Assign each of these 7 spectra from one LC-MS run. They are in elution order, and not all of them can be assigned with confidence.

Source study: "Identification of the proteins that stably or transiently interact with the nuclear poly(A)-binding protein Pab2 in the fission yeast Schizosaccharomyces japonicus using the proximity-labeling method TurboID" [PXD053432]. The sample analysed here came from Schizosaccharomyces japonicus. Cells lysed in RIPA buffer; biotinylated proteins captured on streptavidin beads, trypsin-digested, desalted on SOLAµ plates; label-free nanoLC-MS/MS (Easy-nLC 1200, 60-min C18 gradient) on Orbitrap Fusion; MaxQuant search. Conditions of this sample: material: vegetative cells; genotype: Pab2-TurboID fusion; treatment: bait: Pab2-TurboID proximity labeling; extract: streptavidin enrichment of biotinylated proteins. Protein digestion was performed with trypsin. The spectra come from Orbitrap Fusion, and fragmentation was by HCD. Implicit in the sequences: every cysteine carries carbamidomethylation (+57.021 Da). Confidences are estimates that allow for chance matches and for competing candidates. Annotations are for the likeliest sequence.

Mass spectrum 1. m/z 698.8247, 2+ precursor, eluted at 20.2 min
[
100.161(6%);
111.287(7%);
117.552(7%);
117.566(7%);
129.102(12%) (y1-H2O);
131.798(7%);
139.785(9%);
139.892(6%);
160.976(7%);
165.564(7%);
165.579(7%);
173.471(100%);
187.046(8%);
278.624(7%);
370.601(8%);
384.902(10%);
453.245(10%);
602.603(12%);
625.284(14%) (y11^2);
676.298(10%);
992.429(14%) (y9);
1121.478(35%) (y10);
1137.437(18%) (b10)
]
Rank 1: FKECEDAGEAIK
Est. probability: 0.90
Alternative assignments: none in contention

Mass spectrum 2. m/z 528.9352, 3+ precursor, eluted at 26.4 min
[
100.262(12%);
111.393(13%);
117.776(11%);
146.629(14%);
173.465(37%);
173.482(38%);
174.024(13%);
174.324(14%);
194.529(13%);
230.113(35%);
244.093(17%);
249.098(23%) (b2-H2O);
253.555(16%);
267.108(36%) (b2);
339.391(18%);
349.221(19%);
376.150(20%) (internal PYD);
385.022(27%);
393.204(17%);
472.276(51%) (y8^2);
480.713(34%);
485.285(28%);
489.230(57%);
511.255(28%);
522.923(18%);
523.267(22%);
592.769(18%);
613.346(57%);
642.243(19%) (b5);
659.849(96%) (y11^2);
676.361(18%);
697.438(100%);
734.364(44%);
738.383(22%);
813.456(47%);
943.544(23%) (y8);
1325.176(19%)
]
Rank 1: EHPYDPEKDTILK
Est. probability: 0.40
Alternative assignments: none in contention

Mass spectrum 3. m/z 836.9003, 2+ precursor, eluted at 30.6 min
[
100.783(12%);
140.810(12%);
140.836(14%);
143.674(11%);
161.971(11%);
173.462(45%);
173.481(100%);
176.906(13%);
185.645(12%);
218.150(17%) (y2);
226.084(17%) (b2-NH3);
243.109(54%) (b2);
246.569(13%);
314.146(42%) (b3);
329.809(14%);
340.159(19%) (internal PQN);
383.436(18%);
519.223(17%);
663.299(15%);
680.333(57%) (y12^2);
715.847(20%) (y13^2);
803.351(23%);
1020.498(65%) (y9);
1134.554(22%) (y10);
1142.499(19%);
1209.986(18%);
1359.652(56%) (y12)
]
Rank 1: NQAPQNPENTVFDAK
Est. probability: 0.90
Alternative assignments: none in contention

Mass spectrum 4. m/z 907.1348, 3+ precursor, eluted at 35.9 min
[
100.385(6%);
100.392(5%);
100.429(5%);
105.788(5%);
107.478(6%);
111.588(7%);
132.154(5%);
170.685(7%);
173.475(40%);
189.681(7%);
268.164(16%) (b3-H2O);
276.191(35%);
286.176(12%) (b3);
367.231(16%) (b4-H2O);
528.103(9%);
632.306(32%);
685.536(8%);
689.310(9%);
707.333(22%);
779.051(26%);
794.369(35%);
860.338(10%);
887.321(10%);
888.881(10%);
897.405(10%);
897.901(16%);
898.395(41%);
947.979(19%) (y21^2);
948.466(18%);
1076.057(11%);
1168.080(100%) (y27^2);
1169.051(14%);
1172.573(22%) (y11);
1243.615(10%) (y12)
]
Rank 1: LATVPSGGAAPAAAAAAGAAPAAEEAKEEAK
Est. probability: 0.60
Alternative assignments: none in contention

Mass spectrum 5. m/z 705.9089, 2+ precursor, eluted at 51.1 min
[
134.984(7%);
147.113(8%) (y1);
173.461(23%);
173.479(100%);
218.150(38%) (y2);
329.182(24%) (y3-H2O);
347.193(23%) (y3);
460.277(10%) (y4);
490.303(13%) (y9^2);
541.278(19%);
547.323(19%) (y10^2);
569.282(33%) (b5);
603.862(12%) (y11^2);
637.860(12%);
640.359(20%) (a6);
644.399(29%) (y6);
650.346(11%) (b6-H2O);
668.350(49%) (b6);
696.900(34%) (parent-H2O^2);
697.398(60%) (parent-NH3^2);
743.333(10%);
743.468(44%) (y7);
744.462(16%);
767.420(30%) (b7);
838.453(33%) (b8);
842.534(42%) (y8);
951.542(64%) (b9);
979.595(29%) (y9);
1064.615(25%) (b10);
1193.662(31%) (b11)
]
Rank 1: FGLNHVVALIEAK
Est. probability: 0.99
Alternative assignments: none in contention

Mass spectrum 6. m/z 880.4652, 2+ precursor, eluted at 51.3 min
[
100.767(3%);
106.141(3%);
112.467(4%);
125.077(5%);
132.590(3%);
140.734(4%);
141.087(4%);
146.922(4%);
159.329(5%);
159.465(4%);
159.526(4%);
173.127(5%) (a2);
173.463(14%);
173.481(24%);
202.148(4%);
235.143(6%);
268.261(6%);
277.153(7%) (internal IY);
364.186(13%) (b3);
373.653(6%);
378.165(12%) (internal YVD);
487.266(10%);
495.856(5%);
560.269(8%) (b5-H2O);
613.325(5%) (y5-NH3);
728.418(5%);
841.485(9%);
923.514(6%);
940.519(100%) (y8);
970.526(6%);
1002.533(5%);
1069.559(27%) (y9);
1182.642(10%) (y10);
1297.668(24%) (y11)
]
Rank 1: SIYVDLEPNVIDQVR
Est. probability: 0.90
Alternative assignments: none in contention

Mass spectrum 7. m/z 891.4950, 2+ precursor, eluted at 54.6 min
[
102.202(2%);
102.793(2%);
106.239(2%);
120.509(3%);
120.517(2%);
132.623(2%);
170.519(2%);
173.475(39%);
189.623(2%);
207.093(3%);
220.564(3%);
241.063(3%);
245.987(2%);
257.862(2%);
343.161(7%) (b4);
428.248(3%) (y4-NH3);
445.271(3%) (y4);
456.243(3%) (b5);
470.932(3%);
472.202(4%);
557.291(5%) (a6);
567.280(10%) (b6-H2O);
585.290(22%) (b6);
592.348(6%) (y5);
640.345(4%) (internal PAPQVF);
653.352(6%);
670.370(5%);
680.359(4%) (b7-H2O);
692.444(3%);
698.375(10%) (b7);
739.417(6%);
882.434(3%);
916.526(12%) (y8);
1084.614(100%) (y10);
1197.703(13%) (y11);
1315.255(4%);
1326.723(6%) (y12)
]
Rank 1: GDLGIEIPAPQVFVAQK
Est. probability: 0.90
Alternative assignments: none in contention